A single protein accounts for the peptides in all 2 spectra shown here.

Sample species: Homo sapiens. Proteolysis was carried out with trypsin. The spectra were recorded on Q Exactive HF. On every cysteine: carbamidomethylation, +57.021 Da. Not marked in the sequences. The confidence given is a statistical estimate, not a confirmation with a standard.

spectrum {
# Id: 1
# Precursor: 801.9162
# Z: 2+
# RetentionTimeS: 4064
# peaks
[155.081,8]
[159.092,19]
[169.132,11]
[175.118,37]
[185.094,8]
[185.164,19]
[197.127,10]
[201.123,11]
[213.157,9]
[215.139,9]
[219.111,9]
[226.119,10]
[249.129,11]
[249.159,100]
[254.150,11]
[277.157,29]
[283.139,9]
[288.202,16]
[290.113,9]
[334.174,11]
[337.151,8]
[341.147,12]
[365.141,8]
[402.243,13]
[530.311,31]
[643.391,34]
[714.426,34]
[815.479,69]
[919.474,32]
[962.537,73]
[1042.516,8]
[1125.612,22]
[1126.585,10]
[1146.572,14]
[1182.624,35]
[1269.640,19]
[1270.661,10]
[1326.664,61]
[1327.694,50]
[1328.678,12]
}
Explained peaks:
m/z 175.118: y1 +R
m/z 288.202: y2 +L
m/z 402.243: y3 +N
m/z 530.311: y4 +Q
m/z 643.391: y5 +I
m/z 714.426: y6 +A
m/z 815.479: y7 +T
m/z 962.537: y8 +F
m/z 1125.612: y9 +Y
m/z 1182.624: y10 +G
m/z 1269.640: y11 +S
m/z 1326.664: y12 +G
m/z 277.157: b2 +YL
m/z 334.174: b3 +G
m/z 249.159: a2
Potential peptides:
1) YLGSGYFTAIQNLR (99%)

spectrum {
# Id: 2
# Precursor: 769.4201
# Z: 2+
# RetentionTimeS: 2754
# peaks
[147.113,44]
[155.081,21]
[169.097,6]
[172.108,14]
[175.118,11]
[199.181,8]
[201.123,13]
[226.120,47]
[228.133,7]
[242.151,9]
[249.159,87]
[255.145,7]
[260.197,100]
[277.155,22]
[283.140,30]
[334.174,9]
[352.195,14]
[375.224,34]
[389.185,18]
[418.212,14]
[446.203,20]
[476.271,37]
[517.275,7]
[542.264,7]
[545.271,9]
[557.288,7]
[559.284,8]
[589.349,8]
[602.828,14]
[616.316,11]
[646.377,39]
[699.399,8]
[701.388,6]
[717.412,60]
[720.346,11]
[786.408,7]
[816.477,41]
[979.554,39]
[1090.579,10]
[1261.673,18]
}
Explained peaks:
m/z 147.113: y1 +K
m/z 260.197: y2 +L
m/z 375.224: y3 +N(+0.98)
m/z 476.271: y4 +T
m/z 589.349: y5 +I
m/z 646.377: y6 +G
m/z 717.412: y7 +A
m/z 816.477: y8 +V
m/z 979.554: y9 +Y
m/z 602.828: y11(2+) +PQ
m/z 1261.673: y12 +G
m/z 277.155: b2 +YL
m/z 334.174: b3 +G
m/z 559.284: b5 +PQ
m/z 699.399: y7-18
m/z 1090.579: y10-17
m/z 542.264: b5-17
m/z 249.159: a2
m/z 155.081: internal GP
m/z 226.120: internal PQ
m/z 228.133: internal VAG
m/z 242.151: internal AGI
m/z 283.140: internal GPQ
m/z 446.203: internal GPQY
Potential peptides:
1) YLGPQYVAGITN(+0.98)LK (99%)

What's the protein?
Lactotransferrin (LTF, P02788).

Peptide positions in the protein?
YLGSGYFTAIQNLR (338-351), YLGPQYVAGITNLK (681-694).

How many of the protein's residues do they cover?
28 of its 710 residues (4%).